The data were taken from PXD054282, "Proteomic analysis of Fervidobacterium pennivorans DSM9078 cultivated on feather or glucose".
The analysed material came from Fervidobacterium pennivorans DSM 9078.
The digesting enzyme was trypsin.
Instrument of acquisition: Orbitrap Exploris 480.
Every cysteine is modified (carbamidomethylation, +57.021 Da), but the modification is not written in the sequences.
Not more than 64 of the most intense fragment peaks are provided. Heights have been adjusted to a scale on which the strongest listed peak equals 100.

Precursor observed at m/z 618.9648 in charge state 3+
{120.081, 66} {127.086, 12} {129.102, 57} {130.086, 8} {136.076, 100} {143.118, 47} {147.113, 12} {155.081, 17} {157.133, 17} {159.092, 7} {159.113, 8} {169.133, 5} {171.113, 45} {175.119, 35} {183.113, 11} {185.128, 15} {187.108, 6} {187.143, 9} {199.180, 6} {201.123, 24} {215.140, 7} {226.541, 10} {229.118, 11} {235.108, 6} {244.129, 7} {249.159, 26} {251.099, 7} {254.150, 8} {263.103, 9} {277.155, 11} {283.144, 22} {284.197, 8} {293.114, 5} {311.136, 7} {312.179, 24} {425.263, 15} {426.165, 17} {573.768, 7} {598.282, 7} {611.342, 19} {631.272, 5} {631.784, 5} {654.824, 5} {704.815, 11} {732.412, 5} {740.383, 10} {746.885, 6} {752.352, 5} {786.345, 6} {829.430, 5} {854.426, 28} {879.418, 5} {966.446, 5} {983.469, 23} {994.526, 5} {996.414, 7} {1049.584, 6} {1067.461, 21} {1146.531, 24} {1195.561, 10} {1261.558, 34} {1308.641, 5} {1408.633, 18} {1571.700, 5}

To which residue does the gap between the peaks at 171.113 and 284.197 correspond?
A gap of 113.084 fits leucine or isoleucine (L/I), residue mass 113.084.

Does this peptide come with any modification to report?
Negative.

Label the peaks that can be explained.
ion	m/z
immonium Y	136.076
immonium F	120.081
a2	143.118
b2	171.113
y1	175.119
y9	1261.558
y6	854.426
IY-CO internal	249.159
y2	312.179
y8	1146.531
y7	983.469
YF-CO internal	283.144
y4	611.342
y10	1408.633
YFD internal	426.165
AI-CO internal	157.133
y3	425.263
AI internal	185.128
IY internal	277.155
y10²⁺	704.815
y5	740.383
FD internal	263.103
b3	284.197
immonium W	159.092
YF internal	311.136
y8²⁺	573.768
FD-CO internal	235.108
y11²⁺	786.345
YE internal	293.114
y7-NH3	966.446
y11	1571.700

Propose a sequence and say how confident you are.
VAIYFDYENEWIHR [99%]

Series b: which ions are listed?
b2 and b3.

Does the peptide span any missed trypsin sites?
It has none.

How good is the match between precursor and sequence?
Error -0.6 ppm vs. calculated m/z 618.9652.